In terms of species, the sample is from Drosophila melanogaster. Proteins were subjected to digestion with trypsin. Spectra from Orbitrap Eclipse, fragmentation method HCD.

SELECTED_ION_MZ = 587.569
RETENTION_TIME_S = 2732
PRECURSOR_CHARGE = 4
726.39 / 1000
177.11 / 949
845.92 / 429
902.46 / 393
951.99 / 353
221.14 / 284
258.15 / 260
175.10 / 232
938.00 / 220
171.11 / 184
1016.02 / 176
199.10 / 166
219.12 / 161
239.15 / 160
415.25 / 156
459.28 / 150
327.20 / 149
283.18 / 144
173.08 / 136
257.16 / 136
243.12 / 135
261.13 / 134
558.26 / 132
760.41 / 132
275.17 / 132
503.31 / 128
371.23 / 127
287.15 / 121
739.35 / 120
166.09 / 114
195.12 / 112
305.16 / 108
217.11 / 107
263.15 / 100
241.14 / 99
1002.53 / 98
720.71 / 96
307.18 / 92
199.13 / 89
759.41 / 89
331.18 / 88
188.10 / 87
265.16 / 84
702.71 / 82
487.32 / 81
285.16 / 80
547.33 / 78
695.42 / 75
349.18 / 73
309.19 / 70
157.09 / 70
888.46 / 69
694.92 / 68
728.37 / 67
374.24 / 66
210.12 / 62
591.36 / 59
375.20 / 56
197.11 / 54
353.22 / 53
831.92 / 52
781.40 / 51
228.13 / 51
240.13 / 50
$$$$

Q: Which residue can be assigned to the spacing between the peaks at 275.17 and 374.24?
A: The gap is 99.07, which matches valine (V), residue mass 99.07.

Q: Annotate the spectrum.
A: 275.17 -> y2 +QK | 374.24 -> y3 +V | 487.32 -> y4 +L | 760.41 -> y7 +GSE | 694.92 -> y12^2+ | 702.71 -> y18^3+ | 726.39 -> y19^3+ +A | 759.41 -> y20^3+ +V | 171.11 -> b2 +AV | 307.18 -> b6^2+ | 728.37 -> b7 +D | 257.16 -> y2-H2O | 258.15 -> y2-NH3 | 781.40 -> b8-H2O | 695.42 -> y12^2+ 13C

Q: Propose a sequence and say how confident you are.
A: AVANRTDAC[+57.0215]FIRVIGSELVQK 99%

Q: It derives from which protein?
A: 26S proteasome regulatory subunit 7 (Rpt1, Q7KMQ0), residues 228 to 248.

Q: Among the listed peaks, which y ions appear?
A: y2, y3, y4, y7, y12, y18, y19 and y20.

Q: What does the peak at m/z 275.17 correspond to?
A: m/z: 275.17 | Ion: y2 | Description: the last 2 residues (QK), charge 1+

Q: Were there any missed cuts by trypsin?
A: 2 skipped, after R5 and R12.